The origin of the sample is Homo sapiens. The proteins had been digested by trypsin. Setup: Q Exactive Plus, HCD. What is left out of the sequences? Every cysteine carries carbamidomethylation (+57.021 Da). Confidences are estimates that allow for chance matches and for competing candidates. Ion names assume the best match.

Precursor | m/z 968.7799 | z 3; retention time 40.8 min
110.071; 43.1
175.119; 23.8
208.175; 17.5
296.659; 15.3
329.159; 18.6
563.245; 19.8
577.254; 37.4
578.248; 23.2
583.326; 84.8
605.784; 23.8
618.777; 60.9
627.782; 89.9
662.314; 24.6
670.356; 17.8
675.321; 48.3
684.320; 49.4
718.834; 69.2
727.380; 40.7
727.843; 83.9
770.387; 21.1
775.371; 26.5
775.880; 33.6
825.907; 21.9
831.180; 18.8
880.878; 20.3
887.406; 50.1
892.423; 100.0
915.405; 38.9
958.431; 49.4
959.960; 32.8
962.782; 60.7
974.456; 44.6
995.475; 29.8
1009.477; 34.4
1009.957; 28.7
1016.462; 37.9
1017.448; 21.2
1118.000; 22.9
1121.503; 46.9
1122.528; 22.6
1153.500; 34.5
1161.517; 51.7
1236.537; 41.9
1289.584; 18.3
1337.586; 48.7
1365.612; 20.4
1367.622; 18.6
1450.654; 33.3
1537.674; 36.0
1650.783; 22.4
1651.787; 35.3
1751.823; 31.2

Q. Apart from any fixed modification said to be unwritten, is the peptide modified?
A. No modifications to list.

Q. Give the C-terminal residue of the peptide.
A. Arginine (R).

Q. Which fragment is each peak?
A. 892.423 b16++ | 627.782 b11++ | 583.326 y5+ | 727.843 b13++ | 718.834 b13-H2O++ | 618.777 y11++ | 962.782 p-H2O+++ | 1161.517 b21++ | 887.406 y8+ | 684.320 b12++ | 958.431 y9+ | 1337.586 y12+ | 675.321 b12-H2O++ | 1121.503 y10+ | 110.071 imm H | 1236.537 y11+ | 727.380 y7+ | 915.405 b8+ | 1016.462 b9+ | 577.254 b10++ | 1537.674 y14+ | 1651.787 b15-NH3+ | 1153.500 b10+ | 1009.477 b18++ | 775.880 b14-NH3++ | 1450.654 y13+ | 1751.823 y16+ | 995.475 y18++ | 775.371 b14-H2O++ | 175.119 y1+ | 1118.000 b20++ | 1650.783 y15+ | 825.907 y15++ | 1365.612 b25++ | 1367.622 b12+ | 329.159 b3+ | 670.356 y6+

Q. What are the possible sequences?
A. RGDCPTLDTHTLSLTDYACGSPPVDR
Confidence: high, 99%

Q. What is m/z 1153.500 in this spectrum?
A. It is b10+ at m/z 1153.500: the first 10 residues (RGDCPTLDTH), charge 1+.

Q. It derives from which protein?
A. Homeobox protein Hox-A9 (HOXA9, P31269), residues 141 to 166.

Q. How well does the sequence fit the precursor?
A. The calculated m/z equals 968.7799; accordingly, the error equals 0.0 ppm.

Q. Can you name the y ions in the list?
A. y1, y5, y6, y7, y8, y9, y10, y11, y12, y13, y14, y15, y16 and y18.